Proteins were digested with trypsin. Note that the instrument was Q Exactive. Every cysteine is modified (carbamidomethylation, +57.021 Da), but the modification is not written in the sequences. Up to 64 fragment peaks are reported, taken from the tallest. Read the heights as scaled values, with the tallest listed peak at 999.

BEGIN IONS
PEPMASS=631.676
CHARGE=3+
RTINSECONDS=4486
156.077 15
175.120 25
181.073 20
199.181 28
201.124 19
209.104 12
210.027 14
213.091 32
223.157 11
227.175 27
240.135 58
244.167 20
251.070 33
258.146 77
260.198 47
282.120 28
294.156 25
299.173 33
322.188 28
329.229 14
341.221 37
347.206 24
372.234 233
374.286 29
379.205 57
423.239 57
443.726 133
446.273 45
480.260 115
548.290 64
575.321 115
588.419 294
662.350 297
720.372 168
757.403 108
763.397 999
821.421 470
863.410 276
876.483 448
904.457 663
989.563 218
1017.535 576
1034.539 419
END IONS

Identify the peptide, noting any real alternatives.
HAITGPPTELITSEVTAR (confidence 99%)

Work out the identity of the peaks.
175.120	y1 +R
347.206	y3 +TA
446.273	y4 +V
575.321	y5 +E
662.350	y6 +S
763.397	y7 +T
876.483	y8 +I
989.563	y9 +L
209.104	b2 +HA
322.188	b3 +I
423.239	b4 +T
480.260	b5 +G
904.457	b9
1017.535	b10 +L
757.403	b8-H2O
379.205	b8-H2O^2+
443.726	b9-H2O^2+
199.181	internal-LI-CO
201.124	internal-VT
227.175	internal-LI